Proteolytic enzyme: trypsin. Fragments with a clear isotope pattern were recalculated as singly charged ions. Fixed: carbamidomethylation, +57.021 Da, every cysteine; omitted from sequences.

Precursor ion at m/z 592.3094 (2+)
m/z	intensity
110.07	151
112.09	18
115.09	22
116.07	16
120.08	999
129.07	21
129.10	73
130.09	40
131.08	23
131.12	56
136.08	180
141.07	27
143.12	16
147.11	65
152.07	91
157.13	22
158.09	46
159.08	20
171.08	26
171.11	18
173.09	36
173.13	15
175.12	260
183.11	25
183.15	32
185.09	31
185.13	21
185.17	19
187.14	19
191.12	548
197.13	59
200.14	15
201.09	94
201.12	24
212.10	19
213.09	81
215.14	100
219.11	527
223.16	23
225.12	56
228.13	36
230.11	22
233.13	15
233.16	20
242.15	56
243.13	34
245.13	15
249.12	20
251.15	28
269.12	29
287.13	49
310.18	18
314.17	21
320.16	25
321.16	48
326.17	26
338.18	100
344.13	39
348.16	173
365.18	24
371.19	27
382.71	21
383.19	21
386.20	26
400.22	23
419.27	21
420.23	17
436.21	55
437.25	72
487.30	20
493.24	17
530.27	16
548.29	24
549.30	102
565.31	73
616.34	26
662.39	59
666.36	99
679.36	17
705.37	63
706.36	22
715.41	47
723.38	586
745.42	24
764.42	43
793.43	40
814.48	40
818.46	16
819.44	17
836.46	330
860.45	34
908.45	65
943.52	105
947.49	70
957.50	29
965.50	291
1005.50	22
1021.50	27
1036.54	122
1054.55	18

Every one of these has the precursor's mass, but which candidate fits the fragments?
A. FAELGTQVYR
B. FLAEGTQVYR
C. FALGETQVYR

Answer: A (FAELGTQVYR). Ion types: b and y; matched: 11 for A, 7 for B and 8 for C.

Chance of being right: 0.99
Peak assignments: R-NH3 immonium (112.09) | F immonium (120.08) | int. GT-CO (131.08) | Y immonium (136.08) | int. GT-H2O (141.07) | int. LG-CO (143.12) | y1-NH3 (158.09) | int. GT (159.08) | int. LG (171.11) | int. AE-CO (173.09) | y1 (175.12) | a2 (191.12) | int. QV-CO (200.14) | int. AE (201.09) | int. TQ-H2O (212.10) | int. EL-CO (215.14) | b2 (219.11) | int. EL-H2O (225.12) | int. QV (228.13) | int. TQ (230.11) | int. EL (243.13) | int. GTQ-H2O (269.12) | int. GTQ (287.13) | int. AEL (314.17) | a3 (320.16) | y2-NH3 (321.16) | y2 (338.18) | b3 (348.16) | int. AELG (371.19) | int. GTQV (386.20) | int. LGTQ (400.22) | y3-NH3 (420.23) | y3 (437.25) | y4-NH3 (548.29) | y4 (565.31) | y5 (666.36) | y6-H2O (705.37) | y6 (723.38) | y7-NH3 (819.44) | y7 (836.46) | y8-H2O (947.49) | y8 (965.50) | y9 (1036.54)